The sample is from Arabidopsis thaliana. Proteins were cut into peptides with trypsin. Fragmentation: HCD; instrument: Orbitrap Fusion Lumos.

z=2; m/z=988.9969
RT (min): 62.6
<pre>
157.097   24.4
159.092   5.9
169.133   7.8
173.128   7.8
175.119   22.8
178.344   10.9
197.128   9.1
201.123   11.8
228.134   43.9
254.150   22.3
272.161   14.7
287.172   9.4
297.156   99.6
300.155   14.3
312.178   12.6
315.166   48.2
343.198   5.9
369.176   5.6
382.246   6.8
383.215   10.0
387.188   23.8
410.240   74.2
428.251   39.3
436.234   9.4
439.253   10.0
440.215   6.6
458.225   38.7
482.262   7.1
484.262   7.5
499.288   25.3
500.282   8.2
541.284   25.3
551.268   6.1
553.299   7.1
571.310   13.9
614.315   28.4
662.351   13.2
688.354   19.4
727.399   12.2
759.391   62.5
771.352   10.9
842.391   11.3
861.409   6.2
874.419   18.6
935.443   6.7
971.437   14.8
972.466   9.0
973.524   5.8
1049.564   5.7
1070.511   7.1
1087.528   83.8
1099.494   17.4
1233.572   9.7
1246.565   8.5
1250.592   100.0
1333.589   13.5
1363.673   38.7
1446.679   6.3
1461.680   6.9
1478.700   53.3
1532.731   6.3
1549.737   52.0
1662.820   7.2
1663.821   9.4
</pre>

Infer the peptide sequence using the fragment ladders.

The precursor ion at m/z 988.9969 carries charge 2+, so its neutral mass is 1975.979 Da.

y ladder (C-terminus first), start = water + proton (19.018):
y1 175.119: +156.101 = R
y2 312.178: +137.059 = H
y3 383.215: +71.037 = A
y4 484.262: +101.047 = T
y5 541.284: +57.022 = G
y6 688.354: +147.070 = F
y7 759.391: +71.037 = A
y8 874.419: +115.028 = D
y10 1087.528: +213.109 = a mass that would fit G + R, or N + V
y11 1250.592: +163.064 = Y
y12 1363.673: +113.081 = L/I
y13 1478.700: +115.027 = D
y14 1549.737: +71.037 = A
y15 1662.820: +113.083 = L/I
The last y ion falls 314.17 short of MH+, which corresponds to a mass that would fit K + W

The b-ion series, read from the N-terminus, with a start of 1.007 (one proton):
b 157.097: +156.090 = a mass that would fit R, or G + V
b 228.134: +71.037 = A
b 315.166: +87.032 = S
b 428.251: +113.085 = L/I
b 499.288: +71.037 = A
b 614.315: +115.027 = D
b 727.399: +113.084 = L/I

These singly charged ions give only part of the sequence: [gap 156.090]ASLADLY[gap 213.109]DAFGTAHR. Any L could be I.

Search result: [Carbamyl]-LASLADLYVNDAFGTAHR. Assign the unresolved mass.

156.090 = [Carbamyl]-L (calculated 156.090)
213.109 = VN (calculated 213.111)
The whole peptide comes to 1975.975 Da, against 1975.979 measured.

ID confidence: strong
Assigned peaks: y1+ 175.12 | y2+ 312.18 | y3+ 383.22 | y4+ 484.26 | y5+ 541.28 | y6+ 688.35 | y7+ 759.39 | y8+ 874.42 | y10+ 1087.53 | y11+ 1250.59 | y12+ 1363.67 | y13+ 1478.70 | y14+ 1549.74 | y15+ 1662.82 | b1+ 157.10 | b2+ 228.13 | b3+ 315.17 | b4+ 428.25 | b5+ 499.29 | b6+ 614.32 | b7+ 727.40 | y9-NH3+ 971.44 | y11-NH3+ 1233.57 | y13-NH3+ 1461.68 | b3-H2O+ 297.16 | b4-H2O+ 410.24 | a3+ 287.17 | SL-CO internal 173.13 | SL internal 201.12 | ASL-H2O internal 254.15 | ASL internal 272.16 | LAD internal 300.16 | ASLA internal 343.20 | SLAD internal 387.19 | y15+ iso1 1663.82